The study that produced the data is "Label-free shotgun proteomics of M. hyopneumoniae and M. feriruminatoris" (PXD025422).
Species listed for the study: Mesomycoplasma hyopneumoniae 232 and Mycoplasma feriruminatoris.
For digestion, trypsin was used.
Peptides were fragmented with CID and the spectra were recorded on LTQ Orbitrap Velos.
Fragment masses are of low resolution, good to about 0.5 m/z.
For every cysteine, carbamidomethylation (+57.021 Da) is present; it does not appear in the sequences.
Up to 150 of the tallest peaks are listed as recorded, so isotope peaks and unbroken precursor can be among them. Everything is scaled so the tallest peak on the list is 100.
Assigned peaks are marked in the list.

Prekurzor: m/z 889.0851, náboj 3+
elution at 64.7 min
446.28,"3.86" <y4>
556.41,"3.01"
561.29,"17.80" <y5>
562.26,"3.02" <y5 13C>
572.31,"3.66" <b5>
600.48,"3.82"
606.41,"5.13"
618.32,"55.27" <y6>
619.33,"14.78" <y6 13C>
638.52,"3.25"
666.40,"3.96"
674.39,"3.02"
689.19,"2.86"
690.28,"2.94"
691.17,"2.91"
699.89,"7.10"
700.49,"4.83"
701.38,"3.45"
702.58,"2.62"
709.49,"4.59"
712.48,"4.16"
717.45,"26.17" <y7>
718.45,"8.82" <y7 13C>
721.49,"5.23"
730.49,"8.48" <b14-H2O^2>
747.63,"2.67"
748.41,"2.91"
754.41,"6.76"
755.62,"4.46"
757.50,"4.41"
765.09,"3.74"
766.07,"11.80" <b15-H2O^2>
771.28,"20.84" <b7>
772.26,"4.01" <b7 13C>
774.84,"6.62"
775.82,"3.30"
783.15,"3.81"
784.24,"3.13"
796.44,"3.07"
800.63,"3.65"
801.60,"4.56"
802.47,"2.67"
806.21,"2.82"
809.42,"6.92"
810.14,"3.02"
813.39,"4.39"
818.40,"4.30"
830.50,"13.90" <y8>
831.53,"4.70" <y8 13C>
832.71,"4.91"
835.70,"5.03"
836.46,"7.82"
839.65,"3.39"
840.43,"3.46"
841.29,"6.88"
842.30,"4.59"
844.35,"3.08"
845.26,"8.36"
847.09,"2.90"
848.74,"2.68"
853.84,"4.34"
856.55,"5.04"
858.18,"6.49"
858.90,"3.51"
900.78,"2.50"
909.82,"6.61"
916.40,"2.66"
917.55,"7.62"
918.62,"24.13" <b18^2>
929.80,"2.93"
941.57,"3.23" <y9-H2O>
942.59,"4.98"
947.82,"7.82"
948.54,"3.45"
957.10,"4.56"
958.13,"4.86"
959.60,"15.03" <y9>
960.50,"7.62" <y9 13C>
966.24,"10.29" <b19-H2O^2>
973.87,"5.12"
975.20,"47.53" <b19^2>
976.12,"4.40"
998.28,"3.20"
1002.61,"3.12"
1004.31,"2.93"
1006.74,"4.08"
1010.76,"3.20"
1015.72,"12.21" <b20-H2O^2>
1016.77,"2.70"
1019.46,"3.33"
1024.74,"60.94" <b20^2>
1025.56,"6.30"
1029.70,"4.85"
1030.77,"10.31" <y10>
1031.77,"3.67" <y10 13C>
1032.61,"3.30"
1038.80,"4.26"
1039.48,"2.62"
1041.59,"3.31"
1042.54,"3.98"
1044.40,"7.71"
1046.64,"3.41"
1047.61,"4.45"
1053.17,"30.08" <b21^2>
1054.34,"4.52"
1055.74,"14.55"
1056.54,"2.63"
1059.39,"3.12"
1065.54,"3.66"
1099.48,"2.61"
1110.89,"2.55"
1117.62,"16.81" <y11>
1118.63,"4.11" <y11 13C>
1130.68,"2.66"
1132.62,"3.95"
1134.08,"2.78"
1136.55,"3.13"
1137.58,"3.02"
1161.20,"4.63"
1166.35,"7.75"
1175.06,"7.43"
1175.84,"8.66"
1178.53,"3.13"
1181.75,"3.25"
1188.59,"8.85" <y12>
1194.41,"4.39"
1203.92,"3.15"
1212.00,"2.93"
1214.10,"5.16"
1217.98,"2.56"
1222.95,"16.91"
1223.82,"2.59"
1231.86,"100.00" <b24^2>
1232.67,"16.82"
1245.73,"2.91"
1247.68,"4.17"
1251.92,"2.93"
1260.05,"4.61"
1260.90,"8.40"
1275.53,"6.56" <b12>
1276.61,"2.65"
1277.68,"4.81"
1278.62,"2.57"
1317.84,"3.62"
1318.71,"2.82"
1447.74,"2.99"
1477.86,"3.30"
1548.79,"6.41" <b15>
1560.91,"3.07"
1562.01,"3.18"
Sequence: LENSQQASSNSETTASAEIVGDEIGK
Reliability: 0.99
Precursor mass error: -1.0 ppm
Intensity explained: 52%
Cleavages seen: 13 of 25
Organism: Mesomycoplasma hyopneumoniae